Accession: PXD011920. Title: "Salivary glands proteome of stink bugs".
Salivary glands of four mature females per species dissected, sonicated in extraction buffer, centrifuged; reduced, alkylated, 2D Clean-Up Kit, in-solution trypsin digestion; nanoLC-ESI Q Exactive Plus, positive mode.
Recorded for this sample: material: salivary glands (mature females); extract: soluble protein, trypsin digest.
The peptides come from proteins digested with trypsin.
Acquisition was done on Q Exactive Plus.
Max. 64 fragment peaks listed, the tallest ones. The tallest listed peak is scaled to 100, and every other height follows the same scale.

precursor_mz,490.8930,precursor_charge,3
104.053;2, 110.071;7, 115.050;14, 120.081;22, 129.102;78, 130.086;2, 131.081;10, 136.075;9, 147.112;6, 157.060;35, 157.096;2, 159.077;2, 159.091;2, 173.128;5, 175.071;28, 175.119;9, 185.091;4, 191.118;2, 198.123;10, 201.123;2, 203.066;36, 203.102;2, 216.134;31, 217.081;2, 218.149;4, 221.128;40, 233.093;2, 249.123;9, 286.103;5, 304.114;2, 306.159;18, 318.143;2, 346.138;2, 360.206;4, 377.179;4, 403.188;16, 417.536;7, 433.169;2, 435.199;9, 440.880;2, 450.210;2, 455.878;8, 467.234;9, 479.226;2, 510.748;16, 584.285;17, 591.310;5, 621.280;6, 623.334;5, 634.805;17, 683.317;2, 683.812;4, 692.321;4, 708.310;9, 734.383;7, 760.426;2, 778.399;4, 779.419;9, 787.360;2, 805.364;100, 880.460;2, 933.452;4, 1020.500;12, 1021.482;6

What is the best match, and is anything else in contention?
SDTFSKPSWEMR - 0.99

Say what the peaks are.
M immonium 104.053 | F immonium 120.081 | internal-PS-CO 157.096 | W immonium 159.091 | a2 175.071 | y1 175.119 | internal-PS 185.091 | internal-SK-H2O 198.123 | b2 203.066 | internal-SK 216.134 | internal-DT 217.081 | internal-TF-CO 221.128 | internal-TF 249.123 | b3-H2O 286.103 | b3 304.114 | y2 306.159 | y6^2 403.188 | b4-H2O 433.169 | y3 435.199 | y7^2 467.234 | y8^2 510.748 | y9^2 584.285 | y4 621.280 | y10^2 634.805 | y11-H2O^2 683.317 | y11-NH3^2 683.812 | y11^2 692.321 | y5 708.310 | y6-H2O 787.360 | y6 805.364 | y7 933.452 | y8 1020.500

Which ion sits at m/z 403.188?
The ion y6^2 gives the peak at m/z 403.188; it corresponds to the last 6 residues (PSWEMR), charge 2+.

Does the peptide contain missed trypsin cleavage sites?
None were missed.